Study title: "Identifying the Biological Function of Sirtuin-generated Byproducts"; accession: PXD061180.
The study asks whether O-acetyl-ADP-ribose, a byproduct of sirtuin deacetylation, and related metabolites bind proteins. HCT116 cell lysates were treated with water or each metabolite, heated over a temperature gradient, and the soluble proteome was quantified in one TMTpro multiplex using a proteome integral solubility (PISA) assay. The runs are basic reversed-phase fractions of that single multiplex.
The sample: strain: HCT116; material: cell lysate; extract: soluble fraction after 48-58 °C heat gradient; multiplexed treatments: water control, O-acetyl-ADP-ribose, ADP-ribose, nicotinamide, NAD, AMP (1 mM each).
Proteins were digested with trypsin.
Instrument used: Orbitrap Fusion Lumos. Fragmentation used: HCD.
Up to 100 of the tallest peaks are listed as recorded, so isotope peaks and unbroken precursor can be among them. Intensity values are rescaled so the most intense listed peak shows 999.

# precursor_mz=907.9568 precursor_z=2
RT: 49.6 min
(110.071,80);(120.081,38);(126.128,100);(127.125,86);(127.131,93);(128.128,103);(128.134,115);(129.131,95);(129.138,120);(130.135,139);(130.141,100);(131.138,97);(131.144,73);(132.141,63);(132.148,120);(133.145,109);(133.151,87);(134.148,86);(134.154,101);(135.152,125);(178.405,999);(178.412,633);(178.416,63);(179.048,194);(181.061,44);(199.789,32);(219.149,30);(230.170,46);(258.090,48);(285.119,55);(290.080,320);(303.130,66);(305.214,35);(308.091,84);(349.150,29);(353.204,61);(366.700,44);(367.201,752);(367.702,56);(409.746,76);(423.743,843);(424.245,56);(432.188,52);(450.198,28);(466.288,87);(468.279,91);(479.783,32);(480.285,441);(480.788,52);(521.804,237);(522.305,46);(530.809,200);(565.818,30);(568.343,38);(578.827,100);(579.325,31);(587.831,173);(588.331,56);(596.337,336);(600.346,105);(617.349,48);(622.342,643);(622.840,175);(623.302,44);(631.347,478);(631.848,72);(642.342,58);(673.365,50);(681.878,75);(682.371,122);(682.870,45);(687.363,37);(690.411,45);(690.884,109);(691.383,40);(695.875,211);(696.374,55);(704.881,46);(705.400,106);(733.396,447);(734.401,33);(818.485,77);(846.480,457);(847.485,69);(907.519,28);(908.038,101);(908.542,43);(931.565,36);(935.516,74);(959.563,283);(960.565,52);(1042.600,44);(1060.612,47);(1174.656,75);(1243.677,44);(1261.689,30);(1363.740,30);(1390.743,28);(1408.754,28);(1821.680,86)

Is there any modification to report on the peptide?
Yes, the peptide has a TMTpro tag on the N-terminus and carbamidomethylation on C12.

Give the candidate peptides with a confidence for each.
(+304.21)-YQHLITNSFVEC(+57.02) - very strong, 99%

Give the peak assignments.
179.048,y1
308.091,y2
468.279,b1
596.337,b2
733.396,b3
846.480,b4
959.563,b5
1060.612,b6
530.809,b6(2+)
1174.656,b7
587.831,b7(2+)
1261.689,b8
631.347,b8(2+)
1408.754,b9
704.881,b9(2+)
290.080,y2-18
1042.600,b6-18
521.804,b6-18(2+)
578.827,b7-18(2+)
1243.677,b8-18
622.342,b8-18(2+)
1390.743,b9-18
695.875,b9-18(2+)
568.343,a2
705.400,a3
818.485,a4
931.565,a5
285.119,int TNS-18
303.130,int TNS
349.150,int NSF
450.198,int TNSF
110.071,imm(H)
120.081,imm(F)
305.214,cleaved tag
126.128,reporter
127.125,reporter
127.131,reporter
128.128,reporter
128.134,reporter
129.131,reporter
129.138,reporter
130.135,reporter
130.141,reporter
131.138,reporter
131.144,reporter
132.141,reporter
132.148,reporter
133.145,reporter
133.151,reporter
134.148,reporter
134.154,reporter
135.152,reporter
522.305,b6-18(2+) isotope
579.325,b7-18(2+) isotope
588.331,b7(2+) isotope
622.840,b8-18(2+) isotope
631.848,b8(2+) isotope
696.374,b9-18(2+) isotope
734.401,b3 isotope
847.485,b4 isotope
960.565,b5 isotope

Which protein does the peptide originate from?
E3 ubiquitin-protein ligase ARIH1 (ARIH1, Q9Y4X5), residues 258 to 269.

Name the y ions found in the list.
y1 and y2.